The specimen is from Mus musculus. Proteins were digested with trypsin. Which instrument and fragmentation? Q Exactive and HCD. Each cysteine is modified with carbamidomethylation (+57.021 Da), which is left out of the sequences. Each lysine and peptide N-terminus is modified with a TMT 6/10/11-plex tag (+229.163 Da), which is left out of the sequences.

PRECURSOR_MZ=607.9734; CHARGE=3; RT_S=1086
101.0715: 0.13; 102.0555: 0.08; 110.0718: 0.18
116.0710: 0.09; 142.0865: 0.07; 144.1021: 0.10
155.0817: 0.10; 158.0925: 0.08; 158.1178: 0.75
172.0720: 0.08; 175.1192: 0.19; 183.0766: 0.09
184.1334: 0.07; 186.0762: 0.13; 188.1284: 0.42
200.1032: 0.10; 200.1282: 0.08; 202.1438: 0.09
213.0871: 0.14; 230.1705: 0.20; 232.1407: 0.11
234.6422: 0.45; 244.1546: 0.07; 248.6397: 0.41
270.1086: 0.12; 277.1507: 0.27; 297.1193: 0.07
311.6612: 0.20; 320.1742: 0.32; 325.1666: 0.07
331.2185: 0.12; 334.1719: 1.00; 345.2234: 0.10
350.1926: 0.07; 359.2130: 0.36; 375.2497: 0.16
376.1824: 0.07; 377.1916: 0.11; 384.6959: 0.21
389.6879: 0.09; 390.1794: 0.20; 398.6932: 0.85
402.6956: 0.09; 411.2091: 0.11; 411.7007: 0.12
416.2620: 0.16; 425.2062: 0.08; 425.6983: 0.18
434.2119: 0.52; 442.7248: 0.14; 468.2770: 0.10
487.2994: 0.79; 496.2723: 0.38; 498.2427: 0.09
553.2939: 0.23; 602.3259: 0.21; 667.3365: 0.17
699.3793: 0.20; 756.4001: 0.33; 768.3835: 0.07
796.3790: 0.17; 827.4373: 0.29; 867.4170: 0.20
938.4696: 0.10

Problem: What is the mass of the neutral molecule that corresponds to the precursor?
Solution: 1820.898 Da, obtained as 3 × (m/z − 1.00728).

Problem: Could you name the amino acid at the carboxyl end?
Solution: Arginine [R].

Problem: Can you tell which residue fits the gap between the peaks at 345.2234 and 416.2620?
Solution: Gap: 71.0386 | Match: alanine (A) | Residue mass: 71.0371

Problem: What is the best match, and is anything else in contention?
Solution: EHGNEAQAGPDAALGR
Confidence: 99%

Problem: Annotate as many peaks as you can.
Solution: 175.1192 = y1+; 232.1407 = y2+; 345.2234 = y3+; 416.2620 = y4+; 487.2994 = y5+; 244.1546 = y5++; 602.3259 = y6+; 699.3793 = y7+; 350.1926 = y7++; 756.4001 = y8+; 827.4373 = y9+; 359.2130 = b1+; 496.2723 = b2+; 248.6397 = b2++; 553.2939 = b3+; 277.1507 = b3++; 667.3365 = b4+; 334.1719 = b4++; 796.3790 = b5+; 398.6932 = b5++; 867.4170 = b6+; 434.2119 = b6++; 498.2427 = b7++; 158.0925 = y1-NH3+; 938.4696 = y10-NH3+; 325.1666 = b4-H2O++; 389.6879 = b5-H2O++; 390.1794 = b5-NH3++; 425.2062 = b6-H2O++; 425.6983 = b6-NH3++; 331.2185 = a1+; 468.2770 = a2+; 768.3835 = a5+; 155.0817 = GP internal; 172.0720 = GN internal; 200.1032 = AQ internal; 213.0871 = PD internal; 270.1086 = GPD internal; 101.0715 = imm(Q); 102.0555 = imm(E); 110.0718 = imm(H); 230.1705 = intact tag

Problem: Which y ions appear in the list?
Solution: y1, y2, y3, y4, y5, y6, y7, y8 and y9.